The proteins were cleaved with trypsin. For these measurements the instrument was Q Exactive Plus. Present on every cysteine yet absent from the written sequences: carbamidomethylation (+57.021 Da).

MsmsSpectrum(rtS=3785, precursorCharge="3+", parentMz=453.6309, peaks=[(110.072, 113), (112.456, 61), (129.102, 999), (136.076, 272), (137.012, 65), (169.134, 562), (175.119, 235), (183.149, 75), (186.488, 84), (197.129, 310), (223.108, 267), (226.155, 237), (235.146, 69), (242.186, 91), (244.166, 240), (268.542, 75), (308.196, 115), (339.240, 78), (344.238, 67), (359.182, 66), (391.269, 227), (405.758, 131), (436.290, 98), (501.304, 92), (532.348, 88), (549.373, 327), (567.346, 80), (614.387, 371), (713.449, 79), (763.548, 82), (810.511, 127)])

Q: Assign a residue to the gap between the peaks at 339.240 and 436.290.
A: It works out to 97.050, which fits proline (P) (residue mass 97.053).

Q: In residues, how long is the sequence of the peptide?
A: Residues: 12.

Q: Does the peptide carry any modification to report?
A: Modifications to report: none.

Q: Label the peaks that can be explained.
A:
ion	m/z
y1-H2O	129.102
y2-H2O	226.155
b2	242.186
y2	244.166
internal-LPP	308.196
b3	339.240
y7++	405.758
b4	436.290
y4	501.304
b5-NH3	532.348
b5	549.373
internal-PVIEK	567.346
y5	614.387
y6	713.449
y7	810.511

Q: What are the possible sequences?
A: KLPPLPVIEKPK (0.99)